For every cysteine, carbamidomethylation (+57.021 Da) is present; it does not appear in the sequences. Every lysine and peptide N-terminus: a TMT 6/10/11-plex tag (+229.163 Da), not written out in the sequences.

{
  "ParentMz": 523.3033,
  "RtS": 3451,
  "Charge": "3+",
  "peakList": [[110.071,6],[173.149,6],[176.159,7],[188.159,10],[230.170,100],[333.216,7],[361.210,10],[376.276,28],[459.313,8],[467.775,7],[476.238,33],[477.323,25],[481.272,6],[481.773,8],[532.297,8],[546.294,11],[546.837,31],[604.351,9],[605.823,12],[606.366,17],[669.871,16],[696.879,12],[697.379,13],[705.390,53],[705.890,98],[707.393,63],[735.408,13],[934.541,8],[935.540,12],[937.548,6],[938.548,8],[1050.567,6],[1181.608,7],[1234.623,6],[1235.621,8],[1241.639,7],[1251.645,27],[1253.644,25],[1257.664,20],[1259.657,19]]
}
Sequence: MDKEETK
Match probability: 0.99
Mods: only the fixed ones
Theoretical neutral mass: 1566.8896 Da
Precursor mass error: -1.0 ppm
Order not fixed by the main ion series: none
Matched peaks: 230.17: cleaved tag; 476.24: b2; 546.84: y5++; 376.28: y1; 477.32: y2; 606.37: y3; 735.41: y4; 546.29: b5++; 361.21: b1; 604.35: y6++; 459.31: y2-H2O; 481.77: b4++; 333.22: a1

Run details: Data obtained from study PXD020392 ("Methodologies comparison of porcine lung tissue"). The sample was taken from Sus scrofa domesticus. Recorded for this sample: material: lung tissue; tmt mix: control and hydrogen sulfide inhalation lung samples; fraction: fraction 4. Peptides were produced with trypsin as the protease. Fragmentation by HCD; spectra measured on Orbitrap Fusion Lumos.